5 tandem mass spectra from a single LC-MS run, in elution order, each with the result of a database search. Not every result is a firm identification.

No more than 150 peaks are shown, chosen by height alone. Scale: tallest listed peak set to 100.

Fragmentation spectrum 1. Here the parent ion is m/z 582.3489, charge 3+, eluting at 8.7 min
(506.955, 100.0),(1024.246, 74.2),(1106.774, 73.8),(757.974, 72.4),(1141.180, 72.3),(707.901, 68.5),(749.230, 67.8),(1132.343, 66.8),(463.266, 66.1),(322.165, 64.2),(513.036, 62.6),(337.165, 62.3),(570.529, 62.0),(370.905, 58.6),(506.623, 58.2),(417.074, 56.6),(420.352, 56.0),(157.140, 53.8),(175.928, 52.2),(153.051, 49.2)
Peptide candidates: no peptide assigned

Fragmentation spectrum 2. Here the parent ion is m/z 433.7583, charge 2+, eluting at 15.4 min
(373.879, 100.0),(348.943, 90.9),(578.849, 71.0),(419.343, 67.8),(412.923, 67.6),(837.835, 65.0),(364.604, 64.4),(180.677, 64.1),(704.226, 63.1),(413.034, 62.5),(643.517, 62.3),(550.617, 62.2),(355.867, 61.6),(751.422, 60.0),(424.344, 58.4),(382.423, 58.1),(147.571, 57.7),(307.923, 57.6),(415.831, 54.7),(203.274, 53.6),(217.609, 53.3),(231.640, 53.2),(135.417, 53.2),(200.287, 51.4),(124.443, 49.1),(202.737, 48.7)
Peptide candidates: unassigned

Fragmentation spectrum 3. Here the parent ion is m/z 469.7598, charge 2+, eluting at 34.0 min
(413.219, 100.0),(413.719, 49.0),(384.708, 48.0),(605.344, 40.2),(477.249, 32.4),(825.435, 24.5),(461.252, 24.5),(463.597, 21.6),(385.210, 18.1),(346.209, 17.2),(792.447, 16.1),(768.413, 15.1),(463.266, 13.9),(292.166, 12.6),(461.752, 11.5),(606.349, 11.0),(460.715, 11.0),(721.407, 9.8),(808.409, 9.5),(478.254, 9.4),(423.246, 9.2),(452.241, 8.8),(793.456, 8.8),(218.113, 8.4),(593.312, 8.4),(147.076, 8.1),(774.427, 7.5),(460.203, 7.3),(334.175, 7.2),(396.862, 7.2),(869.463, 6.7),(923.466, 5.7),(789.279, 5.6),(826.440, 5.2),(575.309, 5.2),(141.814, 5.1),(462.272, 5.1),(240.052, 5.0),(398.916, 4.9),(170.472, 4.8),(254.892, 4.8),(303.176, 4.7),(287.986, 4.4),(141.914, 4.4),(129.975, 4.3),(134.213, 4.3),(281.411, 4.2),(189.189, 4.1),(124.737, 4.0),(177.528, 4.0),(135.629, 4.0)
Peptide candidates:
  IGYKMKAQ - 0.98
PTMs: none
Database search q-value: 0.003
Protein match: Estradiol 17-beta-dehydrogenase 11 (HSD17B11, Q8NBQ5)
What each peak is: 413.219 -> y7^2 | 413.719 -> y7^2+i | 384.708 -> y6^2 | 605.344 -> y5 | 477.249 -> y4 | 825.435 -> y7 | 461.252 -> p-NH3^2 | 385.210 -> y6^2+i | 346.209 -> y3 | 792.447 -> b7 | 768.413 -> y6 | 292.166 -> internal YK | 461.752 -> p-NH3^2+i | 606.349 -> y5+i | 721.407 -> b6 | 808.409 -> y7-NH3 | 478.254 -> y4+i | 793.456 -> b7+i | 218.113 -> y2 | 593.312 -> b5 | 147.076 -> y1 | 774.427 -> b7-H2O | 334.175 -> b3 | 826.440 -> y7+i | 462.272 -> b4 | 303.176 -> y5^2

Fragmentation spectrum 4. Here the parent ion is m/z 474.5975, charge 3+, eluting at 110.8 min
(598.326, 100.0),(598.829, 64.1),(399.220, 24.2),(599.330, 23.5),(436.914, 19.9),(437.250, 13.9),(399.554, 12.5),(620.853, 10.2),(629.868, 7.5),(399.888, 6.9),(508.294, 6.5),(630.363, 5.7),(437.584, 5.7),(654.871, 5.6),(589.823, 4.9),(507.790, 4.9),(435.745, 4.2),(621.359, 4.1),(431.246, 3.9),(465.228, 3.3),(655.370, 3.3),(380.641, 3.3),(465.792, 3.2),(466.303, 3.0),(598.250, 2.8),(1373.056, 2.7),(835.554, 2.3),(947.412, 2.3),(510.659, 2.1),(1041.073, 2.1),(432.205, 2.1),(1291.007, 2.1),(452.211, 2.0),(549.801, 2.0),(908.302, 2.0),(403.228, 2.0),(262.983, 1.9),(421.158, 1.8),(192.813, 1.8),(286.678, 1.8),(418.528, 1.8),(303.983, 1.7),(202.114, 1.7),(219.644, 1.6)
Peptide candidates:
  (+42.01)-ALPFRKDLEKY - 0.98
PTMs: acetylation on the N-terminus
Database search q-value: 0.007
Protein match: Tropomodulin-3 (TMOD3, Q9NYL9)
What each peak is: 598.326 -> y9^2 | 598.829 -> y9^2+i | 399.220 -> y9^3 | 599.330 -> y9^2+2i | 436.914 -> y10^3 | 437.250 -> y10^3+i | 399.554 -> y9^3+i | 620.853 -> b10^2 | 399.888 -> y9^3+2i | 437.584 -> y10^3+2i | 654.871 -> y10^2 | 435.745 -> b7^2 | 621.359 -> b10^2+i | 655.370 -> y10^2+i | 549.801 -> y8^2

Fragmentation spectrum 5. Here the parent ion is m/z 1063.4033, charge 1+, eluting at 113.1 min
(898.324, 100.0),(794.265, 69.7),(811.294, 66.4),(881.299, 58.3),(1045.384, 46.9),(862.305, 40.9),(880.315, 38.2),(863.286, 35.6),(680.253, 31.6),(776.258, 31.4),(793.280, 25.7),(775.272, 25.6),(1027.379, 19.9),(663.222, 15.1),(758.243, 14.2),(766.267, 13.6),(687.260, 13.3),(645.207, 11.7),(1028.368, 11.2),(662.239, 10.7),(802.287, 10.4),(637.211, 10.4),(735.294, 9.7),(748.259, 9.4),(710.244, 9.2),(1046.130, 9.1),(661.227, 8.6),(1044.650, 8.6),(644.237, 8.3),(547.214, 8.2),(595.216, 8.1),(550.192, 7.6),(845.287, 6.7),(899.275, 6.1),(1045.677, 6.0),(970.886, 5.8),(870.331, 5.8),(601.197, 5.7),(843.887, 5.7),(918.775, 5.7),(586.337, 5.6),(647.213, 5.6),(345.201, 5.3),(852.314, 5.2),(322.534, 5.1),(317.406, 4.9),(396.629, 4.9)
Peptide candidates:
  NFDSTDMSF - 0.95
PTMs: none
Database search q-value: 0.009
Protein match: Protein HIDE1 (HIDE1, A8MVS5)
What each peak is: 898.324 -> b8 | 794.265 -> b7-NH3 | 811.294 -> b7 | 881.299 -> b8-NH3 | 1045.384 -> p-H2O | 880.315 -> b8-H2O | 680.253 -> b6 | 793.280 -> b7-H2O | 663.222 -> b6-NH3 | 687.260 -> y6 | 662.239 -> b6-H2O | 802.287 -> y7 | 547.214 -> b5-H2O | 870.331 -> a8

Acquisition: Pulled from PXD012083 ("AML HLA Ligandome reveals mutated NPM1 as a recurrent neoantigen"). The origin of the sample is Homo sapiens. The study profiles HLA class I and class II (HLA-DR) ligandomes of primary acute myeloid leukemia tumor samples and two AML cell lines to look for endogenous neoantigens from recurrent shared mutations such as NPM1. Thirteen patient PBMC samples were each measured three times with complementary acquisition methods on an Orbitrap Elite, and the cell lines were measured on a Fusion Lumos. Sample conditions: material: peripheral blood mononuclear cells; clinical group: acute myeloid leukemia; extract: HLA-bound peptides (immunoprecipitation). No protease was used to prepare these peptides. The fragments were produced by CID.